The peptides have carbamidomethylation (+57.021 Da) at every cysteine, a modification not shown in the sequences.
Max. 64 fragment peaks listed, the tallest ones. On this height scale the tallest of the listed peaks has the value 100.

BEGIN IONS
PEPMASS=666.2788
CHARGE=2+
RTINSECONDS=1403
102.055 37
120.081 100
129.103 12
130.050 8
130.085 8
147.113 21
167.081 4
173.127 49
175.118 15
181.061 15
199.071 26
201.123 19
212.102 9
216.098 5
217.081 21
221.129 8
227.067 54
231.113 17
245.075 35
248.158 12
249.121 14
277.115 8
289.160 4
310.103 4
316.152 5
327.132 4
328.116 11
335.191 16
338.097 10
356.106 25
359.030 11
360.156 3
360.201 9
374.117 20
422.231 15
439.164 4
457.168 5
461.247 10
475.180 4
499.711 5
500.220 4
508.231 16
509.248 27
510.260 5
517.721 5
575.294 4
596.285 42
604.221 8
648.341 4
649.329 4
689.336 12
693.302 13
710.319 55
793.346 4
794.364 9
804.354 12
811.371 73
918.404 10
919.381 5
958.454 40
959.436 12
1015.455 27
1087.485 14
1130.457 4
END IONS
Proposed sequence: EDEFTNSSSSTK (99%)
PTMs: none
Monoisotopic mass: 1330.5525 Da
Explained intensity: 66%
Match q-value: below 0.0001
Peaks accounted for: immonium F = 120.08, y8 = 811.37, y7 = 710.32, b2-H2O = 227.07, y6 = 596.29, y9 = 958.45, a1 = 102.06, b2 = 245.08, y5 = 509.25, b3-H2O = 356.11, a2 = 217.08, y1 = 147.11, b3 = 374.12, internal FT-H2O = 231.11, y3 = 335.19, y4 = 422.23, y10 = 1087.49, internal FT = 249.12, y7-NH3 = 693.30, y2 = 248.16, y1-H2O = 129.10, y8-NH3 = 794.36, b5-H2O = 604.22, y1-NH3 = 130.09, internal FT-CO = 221.13, internal EF = 277.12, internal TN = 216.10

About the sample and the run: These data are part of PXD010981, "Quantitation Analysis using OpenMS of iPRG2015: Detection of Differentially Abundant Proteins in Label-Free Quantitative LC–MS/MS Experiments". The sample was taken from Saccharomyces cerevisiae. Benchmark study testing how statistical analysis affects the detection of differentially abundant proteins in label-free LC-MS/MS. Four samples with a constant yeast tryptic digest background were spiked with six proteins at different known amounts, and each sample was analysed in three acquisitions. This project holds the OpenMS analysis exported to mzTab. Sample conditions: strain: S288c (ATCC 204508); material: tryptic digest of whole cells with spiked-in protein digests; spike-in mixture: sample 1. The protease here was trypsin. Mass spectrometer: Q Exactive. Fragmentation method: HCD.